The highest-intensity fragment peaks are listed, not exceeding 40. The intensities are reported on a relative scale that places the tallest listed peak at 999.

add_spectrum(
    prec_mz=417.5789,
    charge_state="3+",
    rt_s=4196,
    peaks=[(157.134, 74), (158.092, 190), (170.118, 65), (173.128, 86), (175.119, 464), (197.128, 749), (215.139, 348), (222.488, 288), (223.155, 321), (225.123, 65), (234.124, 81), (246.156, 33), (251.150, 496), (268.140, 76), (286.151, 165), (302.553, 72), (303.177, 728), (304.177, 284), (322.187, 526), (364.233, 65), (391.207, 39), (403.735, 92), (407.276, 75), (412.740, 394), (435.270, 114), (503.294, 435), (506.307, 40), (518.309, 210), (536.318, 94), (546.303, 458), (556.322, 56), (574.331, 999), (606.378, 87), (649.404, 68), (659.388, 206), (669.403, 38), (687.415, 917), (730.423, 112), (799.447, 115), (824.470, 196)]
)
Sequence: EIALHLASLGAR - firm, 99%
Modifications: none | Mass error: +0.5 ppm | Backbone bonds with an ion: 7 of 11 | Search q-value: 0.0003 | Protein's organism: Cajanus cajan | Neutral mass: 1249.715 Da | Residues whose order the peaks leave open: E1-L4, S8-L9
Assignments:
y6: 574.331
y7: 687.415
y3: 303.177
internal ALH: 322.187
internal LH: 251.150
y1: 175.119
b5-H2O: 546.303
y5: 503.294
y8^2: 412.740
a2: 215.139
internal LH-CO: 223.155
b6-H2O: 659.388
y8: 824.470
y1-NH3: 158.092
y3-NH3: 286.151
internal IALH: 435.270
b7-H2O: 730.423
y8-H2O^2: 403.735
b2-H2O: 225.123
internal LHL: 364.233
y6-H2O: 556.322
y7-H2O: 669.403
y2: 246.156

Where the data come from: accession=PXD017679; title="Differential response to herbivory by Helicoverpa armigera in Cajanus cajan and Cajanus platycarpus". The sample is from Cajanus cajan. Leaf proteomes of pod borer susceptible Cajanus cajan and resistant wild relative Cajanus platycarpus are compared after Helicoverpa armigera herbivory. The design likely includes control and herbivore-fed leaves at time points such as 96 h. The sample: material: leaf. The protease used was trypsin. Source instrument: Q Exactive HF.